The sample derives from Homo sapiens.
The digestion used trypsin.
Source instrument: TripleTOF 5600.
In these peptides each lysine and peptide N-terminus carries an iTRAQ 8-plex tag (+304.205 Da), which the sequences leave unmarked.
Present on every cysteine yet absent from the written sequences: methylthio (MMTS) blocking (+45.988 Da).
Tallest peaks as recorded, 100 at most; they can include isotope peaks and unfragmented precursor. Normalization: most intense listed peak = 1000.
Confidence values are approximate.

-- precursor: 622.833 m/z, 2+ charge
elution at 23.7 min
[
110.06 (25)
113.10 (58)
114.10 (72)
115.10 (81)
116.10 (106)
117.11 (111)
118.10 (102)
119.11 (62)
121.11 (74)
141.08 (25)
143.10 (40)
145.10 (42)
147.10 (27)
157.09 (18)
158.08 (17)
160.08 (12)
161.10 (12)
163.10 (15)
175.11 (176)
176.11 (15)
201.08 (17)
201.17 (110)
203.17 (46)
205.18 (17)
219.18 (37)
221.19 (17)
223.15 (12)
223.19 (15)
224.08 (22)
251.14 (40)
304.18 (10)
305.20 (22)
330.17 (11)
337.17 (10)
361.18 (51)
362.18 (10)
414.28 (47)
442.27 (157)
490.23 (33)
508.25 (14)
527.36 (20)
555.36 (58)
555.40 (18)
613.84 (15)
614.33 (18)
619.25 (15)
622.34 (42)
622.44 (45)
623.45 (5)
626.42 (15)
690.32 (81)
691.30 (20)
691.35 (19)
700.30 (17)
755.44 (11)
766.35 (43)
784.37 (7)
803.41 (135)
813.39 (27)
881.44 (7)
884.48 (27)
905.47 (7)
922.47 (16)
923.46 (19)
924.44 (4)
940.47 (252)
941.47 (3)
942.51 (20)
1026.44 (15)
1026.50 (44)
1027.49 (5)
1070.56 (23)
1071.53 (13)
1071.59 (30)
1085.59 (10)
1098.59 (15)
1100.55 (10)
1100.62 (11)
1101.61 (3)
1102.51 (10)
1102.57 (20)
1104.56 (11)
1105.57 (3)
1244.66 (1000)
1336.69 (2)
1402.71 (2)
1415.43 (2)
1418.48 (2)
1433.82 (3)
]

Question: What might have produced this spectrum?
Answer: HIAEEADR - 0.98

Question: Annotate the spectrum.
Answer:
1244.66 parent
442.27 b(1)
803.41 y(7)
117.11 tag reporter
116.10 tag reporter
118.10 tag reporter
690.32 y(6)
121.11 tag reporter
114.10 tag reporter
119.11 tag reporter
555.36 b(2)
361.18 y(3)
414.28 a(1)
490.23 y(4)
884.48 b(5)
1070.56 b(7)
527.36 a(2)
755.44 b(4)

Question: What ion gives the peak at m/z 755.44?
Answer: Identity of m/z 755.44: b(4) - the first 4 residues (HIAE), charge 1+.

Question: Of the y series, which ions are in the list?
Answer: y3, y4, y6 and y7.

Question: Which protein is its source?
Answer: Tropomyosin alpha-3 chain (TPM3, P06753), residues 154 to 161 (not unique: other genes encoding it, 1).